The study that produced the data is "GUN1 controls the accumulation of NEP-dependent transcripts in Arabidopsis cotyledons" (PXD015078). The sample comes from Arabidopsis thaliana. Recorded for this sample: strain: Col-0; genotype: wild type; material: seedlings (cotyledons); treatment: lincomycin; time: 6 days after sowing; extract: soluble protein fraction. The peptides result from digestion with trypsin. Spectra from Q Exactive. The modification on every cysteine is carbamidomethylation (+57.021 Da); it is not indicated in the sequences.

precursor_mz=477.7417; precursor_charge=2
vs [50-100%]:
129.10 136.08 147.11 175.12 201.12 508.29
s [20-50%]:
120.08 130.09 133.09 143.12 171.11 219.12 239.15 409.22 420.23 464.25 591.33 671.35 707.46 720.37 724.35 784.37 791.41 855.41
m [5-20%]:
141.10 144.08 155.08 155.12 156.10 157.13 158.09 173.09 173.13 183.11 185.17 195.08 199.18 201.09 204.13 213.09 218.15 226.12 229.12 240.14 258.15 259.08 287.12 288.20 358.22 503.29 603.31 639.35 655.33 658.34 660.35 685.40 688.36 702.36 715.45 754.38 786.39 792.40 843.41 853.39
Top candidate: VAEM(+15.99)GYIR
Assignment confidence: near certain
Other possibilities: -
Calculated monoisotopic mass: 953.4641 Da
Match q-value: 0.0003
Precursor neutral mass: 953.469 Da
Peak identities:
136.08  immonium Y
143.12  a2
158.09  y1-NH3
171.11  b2
175.12  y1
288.20  y2
508.29  y4
591.33  y5-CH4SO
655.33  y5
720.37  y6-CH4SO
784.37  y6
791.41  y7-CH4SO
855.41  y7